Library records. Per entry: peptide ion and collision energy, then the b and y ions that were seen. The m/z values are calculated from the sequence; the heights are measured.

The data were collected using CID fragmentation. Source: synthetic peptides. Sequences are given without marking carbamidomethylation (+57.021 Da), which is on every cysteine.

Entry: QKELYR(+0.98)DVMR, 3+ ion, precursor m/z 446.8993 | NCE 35
175.119 40 y1
203.118 20 y3^2
260.631 90 y4^2
306.159 270 y2
331.679 90 b5^2
339.174 140 y5^2
405.228 220 y3
410.222 110 b6^2
420.705 190 y6^2
467.735 40 b7^2
477.247 20 y7^2
499.287 20 b4
517.269 30 b8^2
520.255 999 y4
541.769 20 y8^2
582.790 10 b9^2
605.816 50 y9^2
662.351 160 b5
677.340 80 y5

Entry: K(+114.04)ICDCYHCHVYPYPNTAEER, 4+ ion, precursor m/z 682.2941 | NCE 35
304.162 60 y2
356.229 10 b2
408.696 410 y7^2
433.204 70 y3
463.515 10 b9^3
496.537 60 b10^3
504.241 110 y4
516.260 10 b3
538.754 250 y9^2
550.892 400 b11^3
583.243 270 b12^3
591.599 10 y14^3
605.289 140 y5
620.286 70 y10^2
626.239 30 b8^2
631.287 30 b4
637.597 999 b13^3
645.953 40 y15^3
669.820 60 y11^2
694.768 60 b9^2
699.297 20 y16^3
707.962 100 b15^3
719.332 110 y6
737.639 30 y17^3
741.645 130 b16^3
744.302 200 b10^2
765.324 20 b17^3
791.317 30 b5
808.338 20 b18^3
816.385 599 y7
818.365 50 y13^2
825.834 629 b11^2
828.677 30 y19^3
851.352 10 b19^3
874.361 50 b12^2
955.892 440 b13^2
979.448 20 y8
1061.440 50 b15^2
1076.501 60 y9

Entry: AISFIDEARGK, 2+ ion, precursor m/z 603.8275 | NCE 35
185.128 30 b2
204.134 20 y2
272.160 60 b3
360.235 30 y3
394.717 80 y7^2
419.229 80 b4
431.272 110 y4
468.251 190 y8^2
502.264 50 b9^2
511.767 999 y9^2
530.775 40 b10^2
532.313 50 b5
560.315 320 y5
568.309 100 y10^2
647.340 40 b6
675.342 460 y6
776.383 10 b7
788.426 320 y7
935.495 100 y8
1003.521 50 b9
1022.527 260 y9
1060.542 30 b10

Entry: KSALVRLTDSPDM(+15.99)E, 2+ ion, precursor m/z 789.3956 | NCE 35
295.096 98 y2
400.255 16 b4
410.123 33 y3
492.795 16 b9^2
499.324 49 b5
507.176 360 y4
584.838 33 b11^2
594.208 524 y5
642.351 557 b12^2
655.425 115 b6
709.234 49 y6
715.869 197 b13^2
725.348 82 y13^2
768.509 115 b7
810.282 33 y7
869.557 180 b8
923.366 65 y8
984.584 999 b9
1071.616 459 b10
1079.467 164 y9
1178.536 115 y10
1283.695 229 b12
1291.620 49 y11
1362.657 82 y12
1449.689 147 y13

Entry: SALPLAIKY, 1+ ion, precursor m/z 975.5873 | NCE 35
310.176 60 y2
369.213 50 b4
423.260 80 y3
482.297 100 b5
494.297 90 y4
553.334 999 b6
607.381 10 y5
666.419 809 b7
704.434 849 y6
794.513 130 b8
817.518 150 y7

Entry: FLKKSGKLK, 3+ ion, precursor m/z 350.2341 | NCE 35
147.113 53 y1
259.178 105 b4^2
260.197 158 y2
261.160 158 b2
266.676 210 y5^2
302.694 105 b5^2
331.205 105 b6^2
389.255 105 b3
394.771 999 y7^2
445.313 53 y4
451.313 841 y8^2
517.350 210 b4
532.345 158 y5
660.440 158 y6

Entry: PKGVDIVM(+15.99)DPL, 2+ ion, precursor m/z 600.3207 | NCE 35
226.155 30 b2
229.155 649 y2
344.182 230 y3
382.245 60 b4
486.247 110 b9^2
491.217 150 y4
497.272 290 b5
534.773 110 b10^2
590.285 250 y5
610.356 280 b6
703.370 160 y6
709.424 240 b7
818.396 30 y7
856.460 190 b8
971.487 999 b9
974.486 20 y9

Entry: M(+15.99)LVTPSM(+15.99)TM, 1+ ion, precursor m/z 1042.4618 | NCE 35
360.195 10 b3
398.141 20 y3
461.243 20 b4
485.173 10 y4
582.226 999 y5
645.328 20 b6
683.274 549 y6
782.342 80 y7
792.363 30 b7
893.411 40 b8

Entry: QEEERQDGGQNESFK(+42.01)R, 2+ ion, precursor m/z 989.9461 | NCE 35
492.293 10 y3
579.325 100 y4
654.302 10 y11^2
672.295 30 b5
732.353 110 y12^2
796.874 170 y13^2
800.353 40 b6
817.838 10 b14^2
822.410 20 y6
861.396 140 y14^2
915.380 460 b7
925.917 120 y15^2
950.469 40 y7
972.402 639 b8
1007.490 20 y8
1064.512 999 y9
1179.539 60 y10
1307.597 20 y11
1400.567 50 b12
1634.668 20 b14
1804.773 30 b15

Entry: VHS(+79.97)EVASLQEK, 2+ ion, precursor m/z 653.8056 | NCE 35
237.135 90 b2
276.155 10 y2
387.721 70 y7^2
404.133 10 b3
517.298 30 y4
580.753 20 b10^2
604.330 999 y5
632.244 30 b5
703.281 10 b6
1031.456 10 b9
1070.477 110 y9
1160.498 20 b10

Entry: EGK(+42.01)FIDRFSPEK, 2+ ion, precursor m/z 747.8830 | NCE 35
276.155 40 y2
357.177 190 b3
373.208 509 y3
460.240 120 y4
496.264 10 y8^2
504.245 60 b4
561.783 20 b9^2
569.798 30 y9^2
607.309 60 y5
610.309 20 b10^2
617.329 140 b5
654.851 140 y10^2
674.830 80 b11^2
683.362 709 y11^2
732.356 280 b6
763.410 719 y6
878.437 320 y7
888.457 110 b7
991.521 210 y8
1035.526 180 b8
1122.558 999 b9
1138.589 300 y9
1219.611 40 b10
1348.653 400 b11
1365.716 30 y11

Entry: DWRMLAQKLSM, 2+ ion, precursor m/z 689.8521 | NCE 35
237.090 10 y2
350.174 10 y3
458.215 30 b3
478.269 70 y4
515.269 100 b8^2
539.299 20 y9^2
571.811 599 b9^2
589.255 40 b4
606.328 80 y5
615.327 150 b10^2
632.339 999 y10^2
677.365 40 y6
702.339 130 b5
773.376 130 b6
790.449 10 y7
901.435 320 b7
921.490 20 y8
1029.530 170 b8
1142.614 10 b9

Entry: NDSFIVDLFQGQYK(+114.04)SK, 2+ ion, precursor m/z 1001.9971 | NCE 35
317.109 20 b3
464.178 80 b4
476.283 150 y3
577.262 170 b5
639.346 260 y4
664.336 10 y10^2
676.330 120 b6
713.870 40 y11^2
767.405 100 y5
770.412 80 y12^2
791.357 110 b7
824.426 869 y6
843.946 110 y13^2
887.462 370 y14^2
904.441 150 b8
928.944 20 b15^2
944.976 200 y15^2
952.485 430 y7
1051.510 150 b9
1099.553 899 y8
1179.568 80 b10
1212.637 410 y9
1236.589 30 b11
1327.664 999 y10
1364.648 60 b12
1426.733 709 y11
1527.711 70 b13
1539.817 190 y12
1686.885 30 y13
1769.849 120 b14
1856.881 10 b15